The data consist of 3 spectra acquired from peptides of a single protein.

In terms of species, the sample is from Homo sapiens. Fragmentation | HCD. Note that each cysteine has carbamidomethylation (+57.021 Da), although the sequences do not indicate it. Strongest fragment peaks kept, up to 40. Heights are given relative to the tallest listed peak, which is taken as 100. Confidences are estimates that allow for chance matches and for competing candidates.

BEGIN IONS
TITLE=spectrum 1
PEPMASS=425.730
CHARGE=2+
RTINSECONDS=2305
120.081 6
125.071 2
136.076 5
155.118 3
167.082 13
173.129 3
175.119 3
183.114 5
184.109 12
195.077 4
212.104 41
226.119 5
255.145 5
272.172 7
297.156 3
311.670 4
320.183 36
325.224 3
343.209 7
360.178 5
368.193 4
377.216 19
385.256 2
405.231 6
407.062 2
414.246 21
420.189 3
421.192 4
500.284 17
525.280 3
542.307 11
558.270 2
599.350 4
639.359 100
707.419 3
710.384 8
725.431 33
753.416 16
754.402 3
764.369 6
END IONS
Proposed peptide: PNPQAAPR - firm
Assignments:
175.119 → y1
184.109 → a2
195.077 → b2-NH3
212.104 → b2
226.119 → internal PQ
255.145 → y2-NH3
272.172 → y2
297.156 → internal PQA
311.670 → y6-NH3^2
320.183 → y6^2
343.209 → y3
368.193 → internal PQAA
414.246 → y4
420.189 → b4-NH3
525.280 → y5-NH3
542.307 → y5
639.359 → y6

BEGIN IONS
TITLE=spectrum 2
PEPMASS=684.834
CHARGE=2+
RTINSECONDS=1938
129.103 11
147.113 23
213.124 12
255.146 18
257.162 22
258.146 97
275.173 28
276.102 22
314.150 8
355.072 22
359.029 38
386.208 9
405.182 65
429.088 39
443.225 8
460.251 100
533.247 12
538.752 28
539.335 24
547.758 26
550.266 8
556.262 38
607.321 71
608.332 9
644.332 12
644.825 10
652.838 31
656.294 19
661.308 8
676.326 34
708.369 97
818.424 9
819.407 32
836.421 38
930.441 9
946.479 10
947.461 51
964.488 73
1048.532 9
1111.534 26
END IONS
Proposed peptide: SGLM(+15.99)QQTFGQQK - firm
Assignments:
129.103 → y1-H2O
147.113 → y1
257.162 → y2-H2O
258.146 → b3
275.173 → y2
276.102 → internal M(+15.99)Q
386.208 → y3-NH3
405.182 → b4
443.225 → y4-NH3
460.251 → y4
533.247 → b5
547.758 → y9-NH3^2
556.262 → y9^2
607.321 → y5
652.838 → p-CH4SO^2
661.308 → b6
676.326 → p-NH3^2
708.369 → y6
818.424 → y7-H2O
819.407 → y7-NH3
836.421 → y7
946.479 → y8-H2O
947.461 → y8-NH3
964.488 → y8
1111.534 → y9

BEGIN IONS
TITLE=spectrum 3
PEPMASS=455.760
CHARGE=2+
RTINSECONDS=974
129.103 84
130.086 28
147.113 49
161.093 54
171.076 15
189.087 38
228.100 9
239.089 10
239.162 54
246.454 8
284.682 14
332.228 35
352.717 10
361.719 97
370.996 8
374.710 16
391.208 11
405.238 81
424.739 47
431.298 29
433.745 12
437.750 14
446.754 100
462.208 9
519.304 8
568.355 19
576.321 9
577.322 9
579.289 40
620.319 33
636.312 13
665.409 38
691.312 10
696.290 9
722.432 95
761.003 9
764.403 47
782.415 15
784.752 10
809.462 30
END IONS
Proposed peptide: TSGPHVGKK - firm
Assignments:
129.103 → y1-H2O
130.086 → y1-NH3
147.113 → y1
161.093 → a2
171.076 → b2-H2O
189.087 → b2
228.100 → b3-H2O
284.682 → y5^2
332.228 → y3
361.719 → y7^2
391.208 → internal GPHV
405.238 → y8^2
431.298 → y4
446.754 → p-H2O^2
462.208 → b5-H2O
519.304 → internal PHVGK
568.355 → y5
579.289 → b6
636.312 → b7
665.409 → y6
722.432 → y7
764.403 → b8
809.462 → y8

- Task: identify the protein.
  Enhancer of filamentation 1 (NEDD9, Q14511).

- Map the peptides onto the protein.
  SGLMQQTFGQQK (79-90), PNPQAAPR (95-102), TSGPHVGKK (145-153).

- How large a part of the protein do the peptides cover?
  29 of 834 residues covered (3%).